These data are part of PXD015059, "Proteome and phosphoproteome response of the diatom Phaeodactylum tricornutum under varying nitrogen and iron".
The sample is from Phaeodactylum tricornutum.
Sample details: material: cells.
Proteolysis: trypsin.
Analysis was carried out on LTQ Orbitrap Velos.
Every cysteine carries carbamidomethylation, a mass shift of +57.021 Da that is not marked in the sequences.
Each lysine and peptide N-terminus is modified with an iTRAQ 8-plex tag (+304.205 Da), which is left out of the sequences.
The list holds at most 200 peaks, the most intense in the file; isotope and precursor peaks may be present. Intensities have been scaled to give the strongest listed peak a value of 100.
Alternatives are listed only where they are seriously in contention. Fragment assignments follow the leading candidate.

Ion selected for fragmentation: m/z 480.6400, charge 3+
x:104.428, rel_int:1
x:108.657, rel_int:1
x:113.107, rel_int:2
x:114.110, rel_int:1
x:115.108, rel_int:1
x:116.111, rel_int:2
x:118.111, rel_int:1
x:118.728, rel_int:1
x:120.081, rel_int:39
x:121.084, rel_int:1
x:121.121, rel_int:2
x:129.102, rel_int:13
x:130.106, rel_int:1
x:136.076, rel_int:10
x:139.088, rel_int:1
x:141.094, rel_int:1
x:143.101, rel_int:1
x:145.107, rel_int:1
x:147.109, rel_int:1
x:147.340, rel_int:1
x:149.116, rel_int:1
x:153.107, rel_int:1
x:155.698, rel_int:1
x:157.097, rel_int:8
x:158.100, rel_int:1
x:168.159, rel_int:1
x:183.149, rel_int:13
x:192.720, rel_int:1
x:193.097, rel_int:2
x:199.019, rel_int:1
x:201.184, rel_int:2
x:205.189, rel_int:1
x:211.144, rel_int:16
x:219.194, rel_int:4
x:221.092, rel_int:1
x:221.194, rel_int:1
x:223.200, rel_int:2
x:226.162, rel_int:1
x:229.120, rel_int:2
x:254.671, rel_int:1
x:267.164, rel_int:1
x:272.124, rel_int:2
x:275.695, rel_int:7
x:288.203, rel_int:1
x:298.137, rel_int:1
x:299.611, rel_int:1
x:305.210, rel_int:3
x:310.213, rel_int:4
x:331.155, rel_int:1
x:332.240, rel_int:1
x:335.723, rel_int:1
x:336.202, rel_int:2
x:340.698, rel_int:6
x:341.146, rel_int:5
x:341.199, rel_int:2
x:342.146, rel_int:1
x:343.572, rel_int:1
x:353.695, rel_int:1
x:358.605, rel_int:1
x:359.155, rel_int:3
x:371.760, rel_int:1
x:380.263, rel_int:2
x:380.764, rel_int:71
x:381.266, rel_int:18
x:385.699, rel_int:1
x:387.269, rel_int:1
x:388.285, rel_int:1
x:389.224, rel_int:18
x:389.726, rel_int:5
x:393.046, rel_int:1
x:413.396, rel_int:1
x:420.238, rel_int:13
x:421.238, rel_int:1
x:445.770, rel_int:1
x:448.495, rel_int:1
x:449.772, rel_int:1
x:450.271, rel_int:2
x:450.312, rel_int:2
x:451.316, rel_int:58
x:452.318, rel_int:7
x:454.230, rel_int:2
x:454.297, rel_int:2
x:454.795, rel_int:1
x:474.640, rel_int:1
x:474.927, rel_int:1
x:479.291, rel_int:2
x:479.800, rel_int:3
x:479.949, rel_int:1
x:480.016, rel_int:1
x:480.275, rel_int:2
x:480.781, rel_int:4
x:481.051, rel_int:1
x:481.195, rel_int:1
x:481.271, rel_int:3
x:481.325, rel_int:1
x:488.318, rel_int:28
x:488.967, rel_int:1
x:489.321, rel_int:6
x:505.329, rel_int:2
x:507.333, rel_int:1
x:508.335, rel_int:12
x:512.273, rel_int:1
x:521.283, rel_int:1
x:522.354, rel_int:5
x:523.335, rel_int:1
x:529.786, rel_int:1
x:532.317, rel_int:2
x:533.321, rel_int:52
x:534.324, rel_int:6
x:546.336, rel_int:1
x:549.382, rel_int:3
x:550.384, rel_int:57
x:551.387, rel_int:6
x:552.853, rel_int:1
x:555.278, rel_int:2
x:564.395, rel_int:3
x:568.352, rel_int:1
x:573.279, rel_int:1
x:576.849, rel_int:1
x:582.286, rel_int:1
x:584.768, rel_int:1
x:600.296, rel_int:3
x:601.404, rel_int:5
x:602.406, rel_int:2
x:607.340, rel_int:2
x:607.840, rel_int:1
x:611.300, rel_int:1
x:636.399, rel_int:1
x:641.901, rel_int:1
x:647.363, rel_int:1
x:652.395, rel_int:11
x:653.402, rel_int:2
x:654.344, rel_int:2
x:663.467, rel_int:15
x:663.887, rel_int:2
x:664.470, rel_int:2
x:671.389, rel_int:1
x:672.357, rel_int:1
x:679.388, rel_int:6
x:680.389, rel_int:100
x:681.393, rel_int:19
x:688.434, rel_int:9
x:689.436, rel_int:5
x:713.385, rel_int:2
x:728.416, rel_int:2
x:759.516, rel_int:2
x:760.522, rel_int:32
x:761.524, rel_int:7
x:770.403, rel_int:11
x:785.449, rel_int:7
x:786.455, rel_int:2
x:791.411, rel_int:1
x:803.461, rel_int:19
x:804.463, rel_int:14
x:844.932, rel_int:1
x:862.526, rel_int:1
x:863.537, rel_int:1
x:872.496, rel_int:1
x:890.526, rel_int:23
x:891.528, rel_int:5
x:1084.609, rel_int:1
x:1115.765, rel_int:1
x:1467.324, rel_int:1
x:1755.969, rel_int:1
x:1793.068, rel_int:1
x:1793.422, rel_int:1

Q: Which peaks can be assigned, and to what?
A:
y1 +K 451.32
y1++ 226.16
y2 +V 550.38
y2++ 275.70
y3 +L 663.47
y3++ 332.24
y4 +P 760.52
y4++ 380.76
y5++ +F 454.30
b1 +D 420.24
b2 +L 533.32
b3 +F 680.39
b5 +PL 890.53
a2 505.33
a3 652.40
a5 862.53
prec-H2O+++ 474.64
internal PL-CO 183.15
internal PL 211.14
internal PLV 310.21
cleaved tag 305.21
reporter ion 113.11
reporter ion 114.11
reporter ion 115.11
reporter ion 116.11
reporter ion 118.11
reporter ion 121.12
y4++ iso1 381.27
b1 iso1 421.24
y1 iso1 452.32
y5++ iso1 454.80
b2 iso1 534.32
y2 iso1 551.39
a3 iso1 653.40
y3 iso1 664.47
b3 iso1 681.39
y4 iso1 761.52
a5 iso1 863.54
b5 iso1 891.53

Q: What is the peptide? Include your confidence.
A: DLFPLVK [99%]

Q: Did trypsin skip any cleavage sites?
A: It has none.

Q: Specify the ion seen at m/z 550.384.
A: mz=550.384; ion=y2; description=the last 2 residues (VK), charge 1+